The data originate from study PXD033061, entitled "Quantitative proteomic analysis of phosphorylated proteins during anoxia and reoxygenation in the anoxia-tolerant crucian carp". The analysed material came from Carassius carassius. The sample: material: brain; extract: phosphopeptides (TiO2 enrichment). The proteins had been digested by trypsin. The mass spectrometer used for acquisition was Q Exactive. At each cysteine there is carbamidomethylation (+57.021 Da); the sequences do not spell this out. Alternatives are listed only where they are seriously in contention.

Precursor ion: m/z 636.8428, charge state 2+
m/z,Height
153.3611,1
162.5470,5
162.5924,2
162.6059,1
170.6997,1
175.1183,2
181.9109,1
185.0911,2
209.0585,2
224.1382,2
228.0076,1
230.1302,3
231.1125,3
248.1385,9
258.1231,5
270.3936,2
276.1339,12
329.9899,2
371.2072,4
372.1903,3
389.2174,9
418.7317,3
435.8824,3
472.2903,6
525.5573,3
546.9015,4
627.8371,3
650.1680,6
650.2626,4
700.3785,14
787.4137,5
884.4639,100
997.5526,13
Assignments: y1 +R (175.1183), y4 +PIS (472.2903), y6 +PM (700.3785), y7 +S (787.4137), y8 +P (884.4639), y9 +L (997.5526), b2 +QF (276.1339), b3 +L (389.2174), b2-H2O (258.1231), b3-H2O (371.2072), b3-NH3 (372.1903), a2 (248.1385), precursor-H2O^2 (627.8371), int(PS) (185.0911)
Candidate: QFLPSPMPISR 0.99
Modified residues: none | Elemental formula: C58H93N15O15S | Mass error: +1.1 ppm | Cleavages seen: 6 of 10 | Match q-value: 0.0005 | Precursor neutral mass: 1271.671 Da